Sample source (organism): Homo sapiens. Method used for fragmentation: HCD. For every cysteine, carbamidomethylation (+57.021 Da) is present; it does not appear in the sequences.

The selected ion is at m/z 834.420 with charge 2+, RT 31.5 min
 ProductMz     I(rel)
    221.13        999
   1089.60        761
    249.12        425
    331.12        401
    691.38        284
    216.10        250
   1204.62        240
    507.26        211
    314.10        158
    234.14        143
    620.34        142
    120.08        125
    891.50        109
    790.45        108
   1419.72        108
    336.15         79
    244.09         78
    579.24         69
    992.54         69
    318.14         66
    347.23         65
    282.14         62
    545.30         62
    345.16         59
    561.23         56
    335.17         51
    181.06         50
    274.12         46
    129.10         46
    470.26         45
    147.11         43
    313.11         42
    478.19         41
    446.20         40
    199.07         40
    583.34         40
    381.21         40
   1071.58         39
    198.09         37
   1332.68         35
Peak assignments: 147.11 y1 +K | 234.14 y2 +S | 347.23 y3 +I | 507.26 y4 +C | 620.34 y5 +L | 691.38 y6 +A | 790.45 y7 +V | 891.50 y8 +T | 992.54 y9 +T | 1089.60 y10 +P | 545.30 y10^2+ | 1204.62 y11 +D | 1332.68 y12 +Q | 1419.72 y13 +S | 249.12 b2 +TF | 336.15 b3 +S | 579.24 b5 +QD | 129.10 y1-H2O | 1071.58 y10-H2O | 318.14 b3-H2O | 446.20 b4-H2O | 561.23 b5-H2O | 221.13 a2 | 198.09 int(SQ-H2O) | 216.10 int(SQ) | 244.09 int(QD) | 274.12 int(LC) | 313.11 int(SQD-H2O) | 331.12 int(SQD) | 345.16 int(ALC) | 470.26 int(PTTVA) | 478.19 int(FSQD) | 583.34 int(PTTVAL) | 120.08 imm F
Proposed peptides:
1. TFSQDPTTVALCISK [0.99]
PTMs: only the fixed ones
Chemical formula: C72H118N18O25S
Bonds covered: 13 of 14
Species: Homo sapiens
Order not fixed by the main ion series: T1-F2